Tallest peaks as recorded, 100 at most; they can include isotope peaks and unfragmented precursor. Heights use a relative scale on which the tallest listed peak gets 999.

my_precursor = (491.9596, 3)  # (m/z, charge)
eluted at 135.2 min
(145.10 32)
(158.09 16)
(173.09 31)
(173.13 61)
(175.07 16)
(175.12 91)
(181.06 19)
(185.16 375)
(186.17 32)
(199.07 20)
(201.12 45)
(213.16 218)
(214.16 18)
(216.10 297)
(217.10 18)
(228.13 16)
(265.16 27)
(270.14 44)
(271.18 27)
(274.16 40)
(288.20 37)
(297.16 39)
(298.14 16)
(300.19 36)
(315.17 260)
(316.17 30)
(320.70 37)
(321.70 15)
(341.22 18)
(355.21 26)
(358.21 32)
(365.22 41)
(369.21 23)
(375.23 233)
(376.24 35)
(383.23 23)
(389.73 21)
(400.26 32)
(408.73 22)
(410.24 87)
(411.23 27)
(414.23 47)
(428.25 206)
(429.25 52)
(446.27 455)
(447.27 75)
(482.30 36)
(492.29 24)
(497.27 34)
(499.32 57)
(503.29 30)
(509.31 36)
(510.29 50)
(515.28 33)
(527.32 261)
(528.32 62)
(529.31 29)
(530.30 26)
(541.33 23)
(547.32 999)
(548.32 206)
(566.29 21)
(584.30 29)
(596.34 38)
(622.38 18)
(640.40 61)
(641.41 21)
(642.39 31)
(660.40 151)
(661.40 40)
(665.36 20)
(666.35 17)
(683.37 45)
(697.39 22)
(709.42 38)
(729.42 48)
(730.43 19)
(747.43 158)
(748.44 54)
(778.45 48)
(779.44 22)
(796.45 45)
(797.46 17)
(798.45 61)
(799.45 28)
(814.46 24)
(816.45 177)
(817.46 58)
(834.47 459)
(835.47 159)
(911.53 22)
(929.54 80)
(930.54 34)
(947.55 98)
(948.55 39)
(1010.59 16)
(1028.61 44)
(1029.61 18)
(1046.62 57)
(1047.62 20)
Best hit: LVSQVISSLTASLR
Probability correct: 0.99
PTMs: none | Molecular formula: C64H116N18O21 | Calculated mass: 1472.8562 Da | Bond coverage: 12 of 13 | Observed mass: 1472.857 Da | Residues whose order the peaks leave open: L1-V2
Peaks accounted for: 145.10 is int(TA-CO) | 158.09 is y1-NH3 | 173.09 is int(TA) | 173.13 is int(IS-CO) | 175.07 is int(SS) | 175.12 is y1 | 185.16 is a2 | 186.17 is a2 isotope | 201.12 is int(IS) | 213.16 is b2 | 214.16 is b2 isotope | 216.10 is int(SQ) | 217.10 is int(SQ) isotope | 228.13 is int(QV) | 265.16 is y5-H2O++ | 271.18 is y2-NH3 | 274.16 is y5++ | 288.20 is y2 | 297.16 is int(VSQ-H2O) | 300.19 is b3 | 315.17 is int(VSQ) | 316.17 is int(VSQ) isotope | 321.70 is y6-H2O++ | 341.22 is int(QVI) | 358.21 is y3-NH3 | 365.22 is y7-H2O++ | 375.23 is y3 | 376.24 is y3 isotope | 400.26 is a4 | 408.73 is y8-H2O++ | 410.24 is b4-H2O | 414.23 is int(VSQV) | 428.25 is b4 | 429.25 is b4 isotope | 446.27 is y4 | 447.27 is y4 isotope | 499.32 is a5 | 509.31 is b5-H2O | 510.29 is b5-NH3 | 527.32 is b5 | 528.32 is b5 isotope | 529.31 is y5-H2O | 530.30 is y5-NH3 | 547.32 is y5 | 548.32 is y5 isotope | 640.40 is b6 | 641.41 is b6 isotope | 642.39 is y6-H2O | 660.40 is y6 | 661.40 is y6 isotope | 709.42 is b7-H2O | 729.42 is y7-H2O | 730.43 is y7-H2O isotope | 747.43 is y7 | 748.44 is y7 isotope | 796.45 is b8-H2O | 797.46 is b8-H2O isotope | 814.46 is b8 | 816.45 is y8-H2O | 817.46 is y8-H2O isotope | 834.47 is y8 | 835.47 is y8 isotope | 929.54 is y9-H2O | 930.54 is y9-H2O isotope | 947.55 is y9 | 948.55 is y9 isotope | 1010.59 is b10-H2O | 1046.62 is y10 | 1047.62 is y10 isotope

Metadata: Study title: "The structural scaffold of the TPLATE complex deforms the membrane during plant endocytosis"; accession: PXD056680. The biological source of the sample is Arabidopsis thaliana. The peptides result from digestion with trypsin.